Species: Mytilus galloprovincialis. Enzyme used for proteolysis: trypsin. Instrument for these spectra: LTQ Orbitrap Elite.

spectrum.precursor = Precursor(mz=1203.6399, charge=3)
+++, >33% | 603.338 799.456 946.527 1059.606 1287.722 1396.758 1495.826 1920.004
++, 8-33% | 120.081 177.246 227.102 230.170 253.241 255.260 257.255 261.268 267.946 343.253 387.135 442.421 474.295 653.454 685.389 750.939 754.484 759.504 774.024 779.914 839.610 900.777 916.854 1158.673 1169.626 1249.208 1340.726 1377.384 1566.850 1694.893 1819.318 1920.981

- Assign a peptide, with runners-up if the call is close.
  [TMT6plex]-IMEPVFLVEIQC[Carbamidomethyl]PEQAVGGIYSC[Carbamidomethyl]LNK[TMT6plex]R [0.99]

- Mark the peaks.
  imm. F = 120.08 | int(EP) = 227.10 | tag ion = 230.17 | b_1 = 343.25 | int(C[Carbamidomethyl]PE) = 387.14 | b_2 = 474.30 | b_3 = 603.34 | int(PVFLVE) = 685.39 | y_4 = 759.50 | b_5 = 799.46 | b_6 = 946.53 | b_7 = 1059.61 | b_8 = 1158.67 | y_7 = 1169.63 | b_9 = 1287.72 | y_10 = 1396.76 | y_11 = 1495.83 | y_12 = 1566.85 | y_13 = 1694.89 | y_15 = 1920.98

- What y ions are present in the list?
  y4, y7, y10, y11, y12, y13 and y15.

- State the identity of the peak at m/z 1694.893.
  The peak at m/z 1694.893 belongs to y_13, i.e. the last 13 residues (QAVGGIYSCLNKR), charge 1+.